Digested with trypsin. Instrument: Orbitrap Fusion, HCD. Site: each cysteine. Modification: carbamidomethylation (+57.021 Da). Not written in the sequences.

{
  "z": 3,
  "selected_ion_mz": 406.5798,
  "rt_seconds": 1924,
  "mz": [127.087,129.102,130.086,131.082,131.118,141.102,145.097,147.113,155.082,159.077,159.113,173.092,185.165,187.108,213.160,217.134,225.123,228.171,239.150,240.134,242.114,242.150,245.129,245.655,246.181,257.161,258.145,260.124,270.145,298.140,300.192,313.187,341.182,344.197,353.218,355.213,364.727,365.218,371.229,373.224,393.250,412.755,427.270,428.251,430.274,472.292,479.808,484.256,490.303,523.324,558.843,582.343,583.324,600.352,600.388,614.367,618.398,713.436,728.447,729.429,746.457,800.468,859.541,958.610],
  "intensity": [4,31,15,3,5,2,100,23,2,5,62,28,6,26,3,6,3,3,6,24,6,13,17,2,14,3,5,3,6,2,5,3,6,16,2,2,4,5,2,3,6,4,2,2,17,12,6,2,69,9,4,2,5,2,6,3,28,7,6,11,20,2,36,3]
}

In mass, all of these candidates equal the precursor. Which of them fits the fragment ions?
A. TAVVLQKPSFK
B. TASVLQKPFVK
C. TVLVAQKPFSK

Choice B, TASVLQKPFVK.

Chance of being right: 0.99
Fragment matches: 145.097 = a2, 490.303 = y4, 159.113 = int. SV-28, 859.541 = y7, 129.102 = y1-18, 618.398 = y5, 173.092 = b2, 187.108 = int. SV, 240.134 = int. ASV-18, 147.113 = y1, 746.457 = y6, 245.129 = int. PF, 430.274 = y7^2, 344.197 = int. PFV, 130.086 = y1-17, 246.181 = y2, 242.150 = int. LQ, 472.292 = y4-18, 729.429 = y6-17, 523.324 = y9^2, 393.250 = y3, 185.165 = int. VL-28, 242.114 = b3-18, 479.808 = y8^2, 217.134 = int. PF-28, 341.182 = b4-18, 365.218 = y6-17^2, 159.077 = int. AS, 258.145 = int. ASV, 300.192 = int. SVL, 558.843 = y10^2, 260.124 = b3, 213.160 = int. VL, 131.082 = int. AS-28, 373.224 = int. KPF, 257.161 = int. QK, 228.171 = y2-18, 958.610 = y8, 245.655 = y4^2, 428.251 = int. SVLQ, 371.229 = int. ASVL, 155.082 = b2-18